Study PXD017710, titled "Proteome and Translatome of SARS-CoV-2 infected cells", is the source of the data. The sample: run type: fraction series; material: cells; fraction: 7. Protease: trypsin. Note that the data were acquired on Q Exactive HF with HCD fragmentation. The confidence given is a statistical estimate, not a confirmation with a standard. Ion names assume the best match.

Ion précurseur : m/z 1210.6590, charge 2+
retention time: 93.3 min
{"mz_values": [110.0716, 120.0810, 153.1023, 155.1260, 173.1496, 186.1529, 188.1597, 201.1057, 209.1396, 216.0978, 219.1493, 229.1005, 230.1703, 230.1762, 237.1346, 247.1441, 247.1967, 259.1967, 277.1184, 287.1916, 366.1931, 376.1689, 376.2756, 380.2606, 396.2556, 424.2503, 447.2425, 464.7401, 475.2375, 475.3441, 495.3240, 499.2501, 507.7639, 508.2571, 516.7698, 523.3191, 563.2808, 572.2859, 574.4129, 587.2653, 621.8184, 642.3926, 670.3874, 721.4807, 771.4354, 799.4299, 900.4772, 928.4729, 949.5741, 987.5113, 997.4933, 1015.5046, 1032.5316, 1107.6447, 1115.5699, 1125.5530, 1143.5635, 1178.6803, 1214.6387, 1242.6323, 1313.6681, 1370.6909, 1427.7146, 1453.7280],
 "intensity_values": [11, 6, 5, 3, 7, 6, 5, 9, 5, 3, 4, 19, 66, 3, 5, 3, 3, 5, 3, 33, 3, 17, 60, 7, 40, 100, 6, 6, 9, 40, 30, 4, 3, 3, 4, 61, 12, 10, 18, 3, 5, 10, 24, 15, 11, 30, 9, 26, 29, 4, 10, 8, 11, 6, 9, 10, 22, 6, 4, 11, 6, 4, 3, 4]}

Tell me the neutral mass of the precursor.
The neutral mass is 2419.303 Da, from (m/z − 1.00728) × 2.

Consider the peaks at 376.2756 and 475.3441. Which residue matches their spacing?
The gap amounts to 99.0685; the matching residue is valine (V) at residue mass 99.0684.

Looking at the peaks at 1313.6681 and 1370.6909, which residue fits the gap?
The gap is 57.0228, which matches glycine (G), residue mass 57.0215.

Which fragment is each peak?
immonium H: 110.0716
immonium F: 120.0810
int. PM-CO: 201.1057
int. HV-CO: 209.1396
int. SQ: 216.0978
int. VF-CO: 219.1493
int. PM: 229.1005
cleaved tag: 230.1703
int. HV: 237.1346
int. VF: 247.1441
a1: 259.1967
int. FE: 277.1184
b1: 287.1916
int. PMF: 376.1689
y1: 376.2756
a2: 396.2556
b2: 424.2503
int. PMFV: 475.2375
y2: 475.3441
a3: 495.3240
b3: 523.3191
y3: 574.4129
b9++: 621.8184
a4: 642.3926
b4: 670.3874
y4: 721.4807
a5: 771.4354
b5: 799.4299
a6: 900.4772
b6: 928.4729
y6: 949.5741
a7: 987.5113
b7-H2O: 997.4933
b7: 1015.5046
y8: 1107.6447
a8: 1115.5699
b8-H2O: 1125.5530
b8: 1143.5635
y9: 1178.6803
a9: 1214.6387
b9: 1242.6323
b10: 1313.6681
b11: 1370.6909
b12-H2O: 1453.7280

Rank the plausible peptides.
[TMT6plex]-GHVFEESQVAGTPMFVVK[TMT6plex] - near certain

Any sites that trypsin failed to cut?
It has none.

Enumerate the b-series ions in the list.
b1, b2, b3, b4, b5, b6, b7, b8, b9, b10 and b11.

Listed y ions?
y1, y2, y3, y4, y6, y8 and y9.

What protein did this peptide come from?
Elongation factor 2 (EEF2, P13639), residues 768 to 785.